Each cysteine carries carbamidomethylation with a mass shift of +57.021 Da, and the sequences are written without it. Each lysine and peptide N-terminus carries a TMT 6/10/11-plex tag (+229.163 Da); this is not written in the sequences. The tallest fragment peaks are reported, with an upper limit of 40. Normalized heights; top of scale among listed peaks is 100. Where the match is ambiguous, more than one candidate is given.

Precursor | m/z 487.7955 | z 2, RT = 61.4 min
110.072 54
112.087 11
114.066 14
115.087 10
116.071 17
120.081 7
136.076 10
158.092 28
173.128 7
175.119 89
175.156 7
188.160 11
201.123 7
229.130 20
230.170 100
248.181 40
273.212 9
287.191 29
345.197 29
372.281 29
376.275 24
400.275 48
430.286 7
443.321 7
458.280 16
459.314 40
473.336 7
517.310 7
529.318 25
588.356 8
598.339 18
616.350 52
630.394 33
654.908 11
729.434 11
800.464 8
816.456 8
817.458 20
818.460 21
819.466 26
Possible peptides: {"DLASIAR": "99%"}
Modifications: only the fixed ones; Molecular formula: C39[13C]4H76N11[15N]O13; Calculated mass: 973.5759 Da; Precursor error: +0.5 ppm; Share of listed intensity explained: 50%; Backbone bonds with an ion: 6 of 6; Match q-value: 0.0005
Identified fragments:
175.12,y1+ +R
517.31,y5+
630.39,y6+ +L
345.20,b1+ +D
458.28,b2+ +L
529.32,b3+ +A
616.35,b4+ +S
729.43,b5+ +I
800.46,b6+ +A
158.09,y1-NH3+
229.13,y2-NH3+
598.34,b4-H2O+
430.29,a2+
588.36,a4+
112.09,R-NH3 immonium
230.17,tag ion

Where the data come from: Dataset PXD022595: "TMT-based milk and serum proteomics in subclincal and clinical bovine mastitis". Sampled organism(s): Bos taurus. BCA protein assay; 35 µg protein reduced (DTT), alkylated (IAA), acetone-precipitated, trypsin-digested; TMT sixplex labelling with pooled internal standard; DDA LC-MS/MS on Q Exactive. The sample: material: serum. The peptides come from proteins digested with trypsin. Instrument for these spectra: Q Exactive.